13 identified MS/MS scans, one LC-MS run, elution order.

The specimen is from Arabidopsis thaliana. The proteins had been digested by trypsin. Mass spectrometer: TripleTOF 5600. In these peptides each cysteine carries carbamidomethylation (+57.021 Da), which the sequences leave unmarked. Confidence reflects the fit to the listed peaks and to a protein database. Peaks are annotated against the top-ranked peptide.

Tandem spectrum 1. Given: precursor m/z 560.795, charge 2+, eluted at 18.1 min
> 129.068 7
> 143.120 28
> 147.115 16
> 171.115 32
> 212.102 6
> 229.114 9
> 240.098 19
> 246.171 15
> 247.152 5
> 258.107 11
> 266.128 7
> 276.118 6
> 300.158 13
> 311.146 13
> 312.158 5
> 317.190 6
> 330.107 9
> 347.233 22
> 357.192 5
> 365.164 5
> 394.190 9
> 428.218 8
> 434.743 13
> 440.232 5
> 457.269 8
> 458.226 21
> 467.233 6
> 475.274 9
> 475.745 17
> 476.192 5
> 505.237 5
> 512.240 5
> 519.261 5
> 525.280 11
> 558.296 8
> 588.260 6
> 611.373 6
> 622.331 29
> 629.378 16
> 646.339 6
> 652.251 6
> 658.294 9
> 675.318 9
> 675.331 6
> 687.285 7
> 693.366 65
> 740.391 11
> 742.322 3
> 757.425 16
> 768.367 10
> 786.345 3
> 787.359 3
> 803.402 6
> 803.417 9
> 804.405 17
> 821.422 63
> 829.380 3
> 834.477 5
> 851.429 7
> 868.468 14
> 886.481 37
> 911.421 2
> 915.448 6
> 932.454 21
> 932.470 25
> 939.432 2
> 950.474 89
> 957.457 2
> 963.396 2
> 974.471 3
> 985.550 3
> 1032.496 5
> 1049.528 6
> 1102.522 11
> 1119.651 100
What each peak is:
  143.120 a_2
  147.115 y_1
  171.115 b_2
  300.158 b_3
  347.233 y_3
  428.218 b_4
  467.233 y_8-NH3^2
  475.745 y_8^2
  525.280 y_9^2
  622.331 y_5
  693.366 y_6
  757.425 y_7-CH4SO
  803.402 y_7-H2O
  804.405 y_7-NH3
  821.422 y_7
  932.454 y_8-H2O
  950.474 y_8
  957.457 b_9-NH3
  974.471 b_9
  1032.496 y_9-NH3
  1049.528 y_9
Interpretation: AVEQAM[+15.9949]QTVK, firm

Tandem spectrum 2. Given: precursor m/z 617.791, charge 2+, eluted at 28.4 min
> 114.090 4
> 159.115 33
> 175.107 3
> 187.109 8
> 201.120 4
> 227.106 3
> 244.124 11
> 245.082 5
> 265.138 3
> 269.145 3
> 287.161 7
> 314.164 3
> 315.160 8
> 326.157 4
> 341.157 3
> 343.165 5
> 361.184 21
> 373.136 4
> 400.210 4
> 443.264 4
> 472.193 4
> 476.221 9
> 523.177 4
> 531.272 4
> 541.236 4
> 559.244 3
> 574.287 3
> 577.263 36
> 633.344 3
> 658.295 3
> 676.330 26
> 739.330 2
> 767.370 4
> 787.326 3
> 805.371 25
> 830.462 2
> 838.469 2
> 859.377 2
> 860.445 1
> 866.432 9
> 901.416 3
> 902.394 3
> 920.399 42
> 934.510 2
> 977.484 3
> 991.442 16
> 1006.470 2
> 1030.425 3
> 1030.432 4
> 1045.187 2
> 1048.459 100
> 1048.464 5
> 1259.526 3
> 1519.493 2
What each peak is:
  159.115 a_2
  187.109 b_2
  343.165 internal-VGAD
  361.184 y_3
  373.136 internal-GADE
  559.244 b_6
  577.263 y_5
  676.330 y_6
  805.371 y_7
  902.394 y_8-H2O
  920.399 y_8
  991.442 y_9
  1030.432 y_10-H2O
  1048.459 y_10
Interpretation: SVGADEVTDGER, firm

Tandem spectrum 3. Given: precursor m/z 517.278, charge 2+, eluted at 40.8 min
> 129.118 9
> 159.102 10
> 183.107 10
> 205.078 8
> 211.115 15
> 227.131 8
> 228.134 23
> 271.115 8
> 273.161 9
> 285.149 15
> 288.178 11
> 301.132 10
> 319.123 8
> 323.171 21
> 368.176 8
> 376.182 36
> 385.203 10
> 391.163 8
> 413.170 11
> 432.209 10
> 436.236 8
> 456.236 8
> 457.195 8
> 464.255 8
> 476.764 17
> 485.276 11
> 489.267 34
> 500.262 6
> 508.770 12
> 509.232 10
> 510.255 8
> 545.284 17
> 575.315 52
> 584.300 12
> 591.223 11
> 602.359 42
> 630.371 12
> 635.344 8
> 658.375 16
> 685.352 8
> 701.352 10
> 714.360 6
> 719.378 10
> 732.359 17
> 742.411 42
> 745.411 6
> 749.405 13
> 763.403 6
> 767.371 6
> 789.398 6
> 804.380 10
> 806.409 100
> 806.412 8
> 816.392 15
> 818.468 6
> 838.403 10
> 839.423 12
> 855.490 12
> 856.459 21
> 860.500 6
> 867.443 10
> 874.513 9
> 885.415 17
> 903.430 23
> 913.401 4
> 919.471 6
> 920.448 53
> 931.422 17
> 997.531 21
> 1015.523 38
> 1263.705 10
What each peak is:
  228.134 b_2
  376.182 y_3
  485.276 parent-CH4SO^2
  489.267 y_4
  545.284 b_5
  602.359 y_5
  732.359 y_6-NH3
  742.411 y_7-CH4SO
  806.409 y_7
  856.459 y_8-CH4SO
  903.430 y_8-NH3
  920.448 y_8
Interpretation: LNGM[+15.9949]LLNDK, good

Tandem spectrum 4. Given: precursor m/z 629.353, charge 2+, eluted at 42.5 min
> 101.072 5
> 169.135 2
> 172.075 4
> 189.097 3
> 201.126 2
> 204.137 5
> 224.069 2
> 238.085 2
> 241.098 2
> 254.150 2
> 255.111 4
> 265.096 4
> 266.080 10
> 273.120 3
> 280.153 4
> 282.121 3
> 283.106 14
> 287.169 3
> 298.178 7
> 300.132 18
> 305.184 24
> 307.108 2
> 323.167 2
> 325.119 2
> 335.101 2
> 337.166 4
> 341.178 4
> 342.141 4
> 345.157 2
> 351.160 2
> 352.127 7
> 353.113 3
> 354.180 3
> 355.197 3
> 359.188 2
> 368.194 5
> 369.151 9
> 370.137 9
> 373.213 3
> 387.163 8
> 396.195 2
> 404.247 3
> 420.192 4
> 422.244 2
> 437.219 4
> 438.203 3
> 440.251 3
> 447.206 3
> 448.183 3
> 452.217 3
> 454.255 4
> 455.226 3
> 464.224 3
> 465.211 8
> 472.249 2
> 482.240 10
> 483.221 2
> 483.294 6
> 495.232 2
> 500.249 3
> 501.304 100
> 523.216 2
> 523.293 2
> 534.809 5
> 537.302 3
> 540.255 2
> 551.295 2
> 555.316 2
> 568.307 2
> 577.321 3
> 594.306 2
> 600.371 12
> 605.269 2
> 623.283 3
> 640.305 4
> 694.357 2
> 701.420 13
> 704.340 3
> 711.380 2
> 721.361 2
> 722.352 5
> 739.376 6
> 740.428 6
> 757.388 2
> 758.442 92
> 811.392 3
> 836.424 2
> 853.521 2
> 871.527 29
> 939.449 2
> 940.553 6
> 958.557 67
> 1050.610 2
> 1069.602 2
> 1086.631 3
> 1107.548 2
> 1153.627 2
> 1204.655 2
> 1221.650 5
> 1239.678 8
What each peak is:
  101.072 immonium Q
  172.075 b_2
  201.126 internal-SL
  204.137 y_2
  255.111 internal-GQS-H2O
  273.120 internal-GQS
  282.121 b_3-H2O
  283.106 b_3-NH3
  287.169 y_3-H2O
  298.178 internal-TVP
  300.132 b_3
  305.184 y_3
  355.197 internal-GTVP
  369.151 b_4-H2O
  370.137 b_4-NH3
  387.163 b_4
  404.247 y_4
  482.240 b_5-H2O
  483.221 b_5-NH3
  483.294 y_5-H2O
  500.249 b_5
  501.304 y_5
  534.809 y_11-H2O^2
  600.371 y_6
  640.305 b_7-H2O
  701.420 y_7
  739.376 b_8-H2O
  740.428 y_8-H2O
  757.388 b_8
  758.442 y_8
  836.424 b_9-H2O
  853.521 y_9-H2O
  871.527 y_9
  940.553 y_10-H2O
  958.557 y_10
  1069.602 y_11-NH3
  1086.631 y_11
Interpretation: NGQSLGTVPVTGK, firm

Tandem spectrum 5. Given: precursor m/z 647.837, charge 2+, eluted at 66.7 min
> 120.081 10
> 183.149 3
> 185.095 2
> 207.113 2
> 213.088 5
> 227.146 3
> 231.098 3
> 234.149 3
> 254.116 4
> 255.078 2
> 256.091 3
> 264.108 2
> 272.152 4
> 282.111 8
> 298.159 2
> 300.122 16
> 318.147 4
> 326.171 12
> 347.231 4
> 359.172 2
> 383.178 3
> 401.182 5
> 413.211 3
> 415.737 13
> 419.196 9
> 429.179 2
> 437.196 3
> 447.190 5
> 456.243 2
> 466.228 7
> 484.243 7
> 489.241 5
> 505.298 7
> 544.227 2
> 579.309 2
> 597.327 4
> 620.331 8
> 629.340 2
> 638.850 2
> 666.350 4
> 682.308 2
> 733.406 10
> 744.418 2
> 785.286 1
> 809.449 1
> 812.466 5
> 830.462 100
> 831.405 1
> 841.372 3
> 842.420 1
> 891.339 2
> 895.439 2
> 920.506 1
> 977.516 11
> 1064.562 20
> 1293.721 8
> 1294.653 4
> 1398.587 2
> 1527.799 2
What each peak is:
  120.081 immonium F
  213.088 b_2-H2O
  231.098 b_2
  234.149 y_2
  300.122 b_3-H2O
  326.171 internal-PLD
  347.231 y_3
  415.737 y_8^2
  447.190 b_4-H2O
  484.243 internal-PLDSA
  505.298 y_5
  597.327 internal-PLDSAI
  620.331 y_6
  733.406 y_7
  812.466 y_8-H2O
  830.462 y_8
  977.516 y_9
  1064.562 y_10
  1294.653 parent
Interpretation: ETSFPLDSAISK, firm

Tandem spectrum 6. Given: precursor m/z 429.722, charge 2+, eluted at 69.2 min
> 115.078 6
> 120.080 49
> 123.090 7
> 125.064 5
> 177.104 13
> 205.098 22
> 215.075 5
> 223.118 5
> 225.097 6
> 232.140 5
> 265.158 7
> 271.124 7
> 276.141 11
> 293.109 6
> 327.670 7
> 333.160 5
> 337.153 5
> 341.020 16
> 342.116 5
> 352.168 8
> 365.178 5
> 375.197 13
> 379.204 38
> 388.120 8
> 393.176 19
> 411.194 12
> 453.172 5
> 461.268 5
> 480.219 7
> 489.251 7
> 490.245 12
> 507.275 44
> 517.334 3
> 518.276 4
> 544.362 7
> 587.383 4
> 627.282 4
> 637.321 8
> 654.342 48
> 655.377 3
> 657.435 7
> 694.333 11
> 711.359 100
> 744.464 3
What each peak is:
  120.080 immonium F
  177.104 a_2
  205.098 b_2
  232.140 y_2
  327.670 y_5^2
  352.168 b_3
  379.204 y_3
  480.219 b_4
  490.245 y_4-NH3
  507.275 y_4
  627.282 b_5
  637.321 y_5-NH3
  654.342 y_5
  694.333 y_6-NH3
  711.359 y_6
Interpretation: FGFQFGR, firm

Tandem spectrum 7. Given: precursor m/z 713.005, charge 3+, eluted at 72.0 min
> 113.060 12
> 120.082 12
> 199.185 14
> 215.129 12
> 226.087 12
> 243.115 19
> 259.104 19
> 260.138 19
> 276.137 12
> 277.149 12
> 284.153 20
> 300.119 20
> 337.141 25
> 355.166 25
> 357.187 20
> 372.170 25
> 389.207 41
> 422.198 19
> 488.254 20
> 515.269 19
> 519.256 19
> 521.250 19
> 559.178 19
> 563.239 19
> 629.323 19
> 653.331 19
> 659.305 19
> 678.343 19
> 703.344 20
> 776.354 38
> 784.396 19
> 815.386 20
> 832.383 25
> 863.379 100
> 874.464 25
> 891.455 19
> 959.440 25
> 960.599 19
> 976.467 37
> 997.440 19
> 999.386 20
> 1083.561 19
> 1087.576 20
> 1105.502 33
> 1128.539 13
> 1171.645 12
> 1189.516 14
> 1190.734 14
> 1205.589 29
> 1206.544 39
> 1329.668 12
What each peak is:
  120.082 immonium F
  259.104 b_2-NH3
  276.137 b_2
  389.207 y_3
  703.344 b_6
  776.354 y_6
  832.383 b_7
  863.379 y_7
  959.440 y_8-NH3
  976.467 y_8
  1105.502 y_9
  1189.516 y_10-NH3
  1206.544 y_10
Interpretation: FQLENAEVTELSEEENQK, firm

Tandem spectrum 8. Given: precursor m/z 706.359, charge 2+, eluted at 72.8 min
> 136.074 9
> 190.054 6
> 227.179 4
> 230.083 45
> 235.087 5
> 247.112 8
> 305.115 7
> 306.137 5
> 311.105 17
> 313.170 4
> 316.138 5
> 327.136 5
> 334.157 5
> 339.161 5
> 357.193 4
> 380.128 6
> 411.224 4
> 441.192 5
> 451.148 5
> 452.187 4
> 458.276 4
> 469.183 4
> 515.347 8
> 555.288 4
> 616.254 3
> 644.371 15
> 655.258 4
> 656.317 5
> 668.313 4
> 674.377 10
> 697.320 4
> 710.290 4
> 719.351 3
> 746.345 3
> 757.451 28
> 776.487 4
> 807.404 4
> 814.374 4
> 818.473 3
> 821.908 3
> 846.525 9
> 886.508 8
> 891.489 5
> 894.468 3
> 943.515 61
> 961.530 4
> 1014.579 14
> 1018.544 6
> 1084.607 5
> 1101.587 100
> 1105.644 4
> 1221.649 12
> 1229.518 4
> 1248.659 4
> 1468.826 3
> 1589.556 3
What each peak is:
  136.074 immonium Y
  311.105 b_2
  380.128 b_3-H2O
  469.183 b_4
  644.371 y_5
  757.451 y_6
  886.508 y_7
  943.515 y_8
  1101.587 y_10
Interpretation: YM[+15.9949]SAGEIENILR, good

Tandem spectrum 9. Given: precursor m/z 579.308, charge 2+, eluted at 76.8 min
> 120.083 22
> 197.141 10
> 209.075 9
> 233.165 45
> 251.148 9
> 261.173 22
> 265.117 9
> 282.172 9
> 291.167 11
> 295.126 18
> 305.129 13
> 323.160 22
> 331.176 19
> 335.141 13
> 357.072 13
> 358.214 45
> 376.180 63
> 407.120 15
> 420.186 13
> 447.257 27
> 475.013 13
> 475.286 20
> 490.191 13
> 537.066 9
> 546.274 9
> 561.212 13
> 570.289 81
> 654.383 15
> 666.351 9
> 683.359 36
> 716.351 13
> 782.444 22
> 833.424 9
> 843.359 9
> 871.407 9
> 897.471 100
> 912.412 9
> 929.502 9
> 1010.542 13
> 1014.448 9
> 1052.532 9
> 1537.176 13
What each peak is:
  120.083 immonium F
  233.165 a_2
  358.214 y_3
  376.180 b_3
  570.289 y_5
  666.351 y_6-NH3
  683.359 y_6
  782.444 y_7
  897.471 b_8
  1010.542 y_9
Interpretation: FLDVLPDPNK, good

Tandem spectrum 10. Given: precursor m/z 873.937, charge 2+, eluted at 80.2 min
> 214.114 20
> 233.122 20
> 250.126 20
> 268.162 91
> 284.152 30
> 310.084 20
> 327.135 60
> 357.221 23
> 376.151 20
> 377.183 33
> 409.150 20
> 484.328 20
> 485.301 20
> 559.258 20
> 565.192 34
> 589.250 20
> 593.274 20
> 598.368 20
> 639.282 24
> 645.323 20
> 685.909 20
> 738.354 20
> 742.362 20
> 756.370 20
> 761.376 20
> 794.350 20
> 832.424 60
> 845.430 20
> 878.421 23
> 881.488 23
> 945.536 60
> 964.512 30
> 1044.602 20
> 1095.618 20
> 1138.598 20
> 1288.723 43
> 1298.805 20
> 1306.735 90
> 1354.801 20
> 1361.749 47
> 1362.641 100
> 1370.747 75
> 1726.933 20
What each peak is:
  377.183 b_3
  484.328 y_4
  598.368 y_5
  832.424 y_7
  945.536 y_8
  1044.602 y_9
  1095.618 y_10-CH4SO
Interpretation: VNYPNDVLSM[+15.9949]NPLVR, good

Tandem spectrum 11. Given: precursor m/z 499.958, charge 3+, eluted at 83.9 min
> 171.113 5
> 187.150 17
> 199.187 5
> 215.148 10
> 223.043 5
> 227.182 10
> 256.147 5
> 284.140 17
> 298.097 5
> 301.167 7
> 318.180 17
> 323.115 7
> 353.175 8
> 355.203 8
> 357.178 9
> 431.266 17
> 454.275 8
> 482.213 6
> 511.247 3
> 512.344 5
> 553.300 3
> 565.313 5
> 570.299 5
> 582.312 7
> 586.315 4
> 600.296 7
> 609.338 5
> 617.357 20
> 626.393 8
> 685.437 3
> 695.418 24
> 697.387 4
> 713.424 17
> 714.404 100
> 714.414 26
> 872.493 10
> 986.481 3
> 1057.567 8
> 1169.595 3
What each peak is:
  256.147 internal-PW-CO
  284.140 internal-PW
  318.180 y_3
  431.266 y_4
  512.344 b_5
  617.357 y_5
  626.393 b_6
  695.418 b_7-H2O
  713.424 b_7
  714.404 y_6
  1057.567 y_10
Interpretation: TIILANSAPWINGK, good

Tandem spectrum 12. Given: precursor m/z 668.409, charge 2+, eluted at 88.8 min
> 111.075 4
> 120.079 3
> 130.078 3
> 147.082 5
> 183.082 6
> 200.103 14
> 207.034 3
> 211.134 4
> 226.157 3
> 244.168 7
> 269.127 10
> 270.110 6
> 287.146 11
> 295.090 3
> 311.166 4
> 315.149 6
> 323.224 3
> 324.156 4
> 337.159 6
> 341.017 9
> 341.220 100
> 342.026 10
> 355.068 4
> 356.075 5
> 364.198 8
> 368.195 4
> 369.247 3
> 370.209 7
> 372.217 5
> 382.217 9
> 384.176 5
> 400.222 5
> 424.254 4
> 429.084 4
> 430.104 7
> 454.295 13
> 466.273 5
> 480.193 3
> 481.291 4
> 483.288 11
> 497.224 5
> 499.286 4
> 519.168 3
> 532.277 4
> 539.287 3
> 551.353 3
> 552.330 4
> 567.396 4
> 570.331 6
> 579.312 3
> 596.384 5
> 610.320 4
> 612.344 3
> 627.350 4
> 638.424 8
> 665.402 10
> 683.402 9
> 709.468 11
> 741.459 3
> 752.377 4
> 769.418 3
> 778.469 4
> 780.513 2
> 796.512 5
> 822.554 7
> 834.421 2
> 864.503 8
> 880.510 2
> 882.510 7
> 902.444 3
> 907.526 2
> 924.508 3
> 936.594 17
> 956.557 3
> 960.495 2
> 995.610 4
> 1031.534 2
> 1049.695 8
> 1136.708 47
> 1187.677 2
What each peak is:
  200.103 b_2
  226.157 y_2-H2O
  244.168 y_2
  269.127 b_3-H2O
  270.110 b_3-NH3
  341.220 y_3
  370.209 internal-NIAA
  382.217 b_4-H2O
  400.222 b_4
  454.295 y_4
  567.396 y_5
  610.320 b_6-NH3
  627.350 b_6
  638.424 y_6
  709.468 y_7
  769.418 b_8
  822.554 y_8
  864.503 b_9-H2O
  882.510 b_9
  936.594 y_9
  995.610 b_10
  1049.695 y_10
  1136.708 y_11
Interpretation: AQSINIAALIPPK, firm

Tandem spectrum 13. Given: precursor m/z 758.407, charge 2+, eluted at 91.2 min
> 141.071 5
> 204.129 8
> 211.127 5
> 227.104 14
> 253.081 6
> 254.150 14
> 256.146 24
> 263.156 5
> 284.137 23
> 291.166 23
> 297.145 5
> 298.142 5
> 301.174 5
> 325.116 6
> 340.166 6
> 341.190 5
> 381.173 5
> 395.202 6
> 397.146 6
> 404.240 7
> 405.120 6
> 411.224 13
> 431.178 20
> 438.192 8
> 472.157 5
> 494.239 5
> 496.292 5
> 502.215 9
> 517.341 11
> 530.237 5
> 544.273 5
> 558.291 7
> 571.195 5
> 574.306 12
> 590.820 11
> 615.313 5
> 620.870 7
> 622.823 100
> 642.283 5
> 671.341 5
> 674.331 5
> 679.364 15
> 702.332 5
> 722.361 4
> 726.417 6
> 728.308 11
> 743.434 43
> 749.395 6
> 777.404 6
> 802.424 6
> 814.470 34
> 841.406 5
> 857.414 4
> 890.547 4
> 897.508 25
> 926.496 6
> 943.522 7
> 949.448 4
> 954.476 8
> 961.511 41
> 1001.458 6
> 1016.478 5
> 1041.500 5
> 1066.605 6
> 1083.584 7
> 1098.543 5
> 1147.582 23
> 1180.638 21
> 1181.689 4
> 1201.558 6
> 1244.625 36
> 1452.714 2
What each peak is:
  227.104 internal-PE
  254.150 b_3-H2O
  291.166 y_3
  298.142 internal-APE
  411.224 internal-APEL
  431.178 internal-PWM[+15.9949]
  502.215 internal-PWM[+15.9949]A
  517.341 y_5
  590.820 y_11-CH4SO^2
  622.823 y_11^2
  674.331 a_6
  679.364 y_12^2
  702.332 b_6
  726.417 y_7-NH3
  728.308 internal-PWM[+15.9949]APE
  743.434 y_7
  749.395 parent-H2O^2
  814.470 y_8
  897.508 y_9-CH4SO
  961.511 y_9
  1083.584 y_10-CH4SO
  1147.582 y_10
  1180.638 y_11-CH4SO
  1244.625 y_11
Interpretation: GTLPWM[+15.9949]APELLSGK, firm